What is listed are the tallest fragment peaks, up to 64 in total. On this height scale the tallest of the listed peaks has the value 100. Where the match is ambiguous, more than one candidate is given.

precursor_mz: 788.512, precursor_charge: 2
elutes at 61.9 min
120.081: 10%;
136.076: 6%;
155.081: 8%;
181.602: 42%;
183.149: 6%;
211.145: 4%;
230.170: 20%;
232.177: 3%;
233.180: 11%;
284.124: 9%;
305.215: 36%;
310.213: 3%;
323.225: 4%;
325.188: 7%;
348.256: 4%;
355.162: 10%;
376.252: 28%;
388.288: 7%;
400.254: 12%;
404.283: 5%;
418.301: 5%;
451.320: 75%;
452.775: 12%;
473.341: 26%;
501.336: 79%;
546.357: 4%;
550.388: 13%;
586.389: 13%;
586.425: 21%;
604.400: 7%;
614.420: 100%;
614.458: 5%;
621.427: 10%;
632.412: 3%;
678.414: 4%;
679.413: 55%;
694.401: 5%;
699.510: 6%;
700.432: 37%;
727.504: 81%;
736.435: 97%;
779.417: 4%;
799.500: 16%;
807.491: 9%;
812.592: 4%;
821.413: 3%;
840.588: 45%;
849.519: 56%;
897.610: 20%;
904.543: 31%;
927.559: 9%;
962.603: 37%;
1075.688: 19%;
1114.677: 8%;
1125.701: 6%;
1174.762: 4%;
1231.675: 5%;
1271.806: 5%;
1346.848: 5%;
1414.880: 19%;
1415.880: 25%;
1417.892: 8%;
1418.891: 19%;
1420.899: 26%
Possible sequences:
#1 [TMTpro]-PVIILGPMK[TMTpro] (99%)
Chemical formula: C62[13C]14H132N12[15N]4O16S; Calculated mass: 1575.0079 Da; Matched intensity: 61%; Cleavages seen: 7 of 8; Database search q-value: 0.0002
What each peak is: 155.081 = int GP, 305.215 = intact tag, 451.320 = y1+, 473.341 = a2+, 501.336 = b2+, 586.425 = a3+, 614.420 = b3+, 679.413 = y3+, 699.510 = a4+, 727.504 = b4+, 736.435 = y4+, 812.592 = a5+, 840.588 = b5+, 849.519 = y5+, 897.610 = b6+, 962.603 = y6+, 1075.688 = y7+, 1125.701 = b8+, 1174.762 = y8+

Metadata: This one is from Mus musculus. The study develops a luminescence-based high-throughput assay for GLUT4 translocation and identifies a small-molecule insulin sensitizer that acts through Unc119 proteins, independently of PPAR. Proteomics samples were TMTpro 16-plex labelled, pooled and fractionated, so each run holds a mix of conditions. Experimental condition: multiplex: pooled TMTpro-16plex channels of mixed experimental conditions. The proteins underwent trypsin digestion. The instrument in this experiment was Orbitrap Eclipse; ions were fragmented by HCD.